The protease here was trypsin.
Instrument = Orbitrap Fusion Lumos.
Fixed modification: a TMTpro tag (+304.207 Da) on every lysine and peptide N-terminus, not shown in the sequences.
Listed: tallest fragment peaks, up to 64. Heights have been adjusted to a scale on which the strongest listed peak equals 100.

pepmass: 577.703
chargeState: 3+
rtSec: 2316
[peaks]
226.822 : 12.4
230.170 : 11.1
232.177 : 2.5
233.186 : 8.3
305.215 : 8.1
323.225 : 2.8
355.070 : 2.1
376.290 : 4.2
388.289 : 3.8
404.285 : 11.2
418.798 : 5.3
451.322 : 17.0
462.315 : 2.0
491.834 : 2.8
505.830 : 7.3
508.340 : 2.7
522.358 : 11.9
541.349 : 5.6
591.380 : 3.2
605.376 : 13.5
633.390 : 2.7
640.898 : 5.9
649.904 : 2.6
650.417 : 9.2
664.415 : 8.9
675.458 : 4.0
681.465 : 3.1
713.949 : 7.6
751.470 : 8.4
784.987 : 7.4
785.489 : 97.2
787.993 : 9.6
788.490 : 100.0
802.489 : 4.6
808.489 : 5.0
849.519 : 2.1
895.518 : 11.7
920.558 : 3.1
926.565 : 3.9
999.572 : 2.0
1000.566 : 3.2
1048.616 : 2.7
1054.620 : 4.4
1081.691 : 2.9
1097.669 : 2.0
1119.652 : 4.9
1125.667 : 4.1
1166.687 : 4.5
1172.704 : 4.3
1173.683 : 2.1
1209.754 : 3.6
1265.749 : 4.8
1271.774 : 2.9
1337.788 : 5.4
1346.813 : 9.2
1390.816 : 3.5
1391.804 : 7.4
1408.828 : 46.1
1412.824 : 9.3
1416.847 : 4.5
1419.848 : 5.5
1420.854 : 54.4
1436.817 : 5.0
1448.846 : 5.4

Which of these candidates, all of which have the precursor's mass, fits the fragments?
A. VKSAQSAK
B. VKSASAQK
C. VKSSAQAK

The peptide is VKSSAQAK (C). Match counts for b and y ions: 11 for A, 11 for B and 15 for C.

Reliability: 0.99
What each peak is: 451.322 -> y1, 522.358 -> y2, 650.417 -> y3, 808.489 -> y5, 895.518 -> y6, 664.415 -> y7(2+), 404.285 -> b1, 418.798 -> b2(2+), 462.315 -> b3(2+), 505.830 -> b4(2+), 1081.691 -> b5, 541.349 -> b5(2+), 1209.754 -> b6, 605.376 -> b6(2+), 640.898 -> b7(2+), 633.390 -> y3-17, 376.290 -> a1, 305.215 -> cleaved tag